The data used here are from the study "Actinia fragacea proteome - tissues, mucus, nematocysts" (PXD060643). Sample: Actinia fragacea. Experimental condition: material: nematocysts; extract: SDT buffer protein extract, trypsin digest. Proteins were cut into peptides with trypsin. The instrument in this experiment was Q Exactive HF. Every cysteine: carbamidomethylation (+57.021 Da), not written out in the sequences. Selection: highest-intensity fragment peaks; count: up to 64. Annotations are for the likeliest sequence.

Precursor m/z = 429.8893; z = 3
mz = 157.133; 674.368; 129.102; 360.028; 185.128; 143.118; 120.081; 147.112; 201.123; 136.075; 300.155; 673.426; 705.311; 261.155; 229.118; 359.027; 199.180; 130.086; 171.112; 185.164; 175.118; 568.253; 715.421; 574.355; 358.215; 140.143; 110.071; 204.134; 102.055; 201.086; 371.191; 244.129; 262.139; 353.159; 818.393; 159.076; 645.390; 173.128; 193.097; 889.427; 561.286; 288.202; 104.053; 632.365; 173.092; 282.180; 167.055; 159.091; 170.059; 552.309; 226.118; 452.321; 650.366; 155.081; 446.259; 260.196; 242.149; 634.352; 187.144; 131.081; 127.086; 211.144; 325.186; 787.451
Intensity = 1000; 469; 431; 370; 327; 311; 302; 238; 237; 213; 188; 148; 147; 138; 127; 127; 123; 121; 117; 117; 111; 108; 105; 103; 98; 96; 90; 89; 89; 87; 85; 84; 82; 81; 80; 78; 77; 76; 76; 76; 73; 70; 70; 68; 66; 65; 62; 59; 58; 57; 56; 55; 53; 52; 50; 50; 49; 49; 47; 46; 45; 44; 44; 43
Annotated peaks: y1 = 147.112, y2 = 261.155, y2²⁺ = 131.081, y4 = 568.253, y5 = 705.311, y5²⁺ = 353.159, y6 = 818.393, y7 = 889.427, b2 = 171.112, y1-H2O = 129.102, y1-NH3 = 130.086, y2-NH3 = 244.129, a2 = 143.118, internal ADL = 300.155, internal ADLA = 371.191, Imm-H = 110.071, Imm-F = 120.081
Candidates:
1) VADLAIHFCNK (confidence 99%)
PTMs: only the fixed ones
Theoretical neutral mass: 1286.6441 Da
Backbone bonds with an ion: 7 of 10
Source protein: T-complex protein 1 subunit theta (LOC116290694, A0A6P8HB09)
Position in protein: 296-306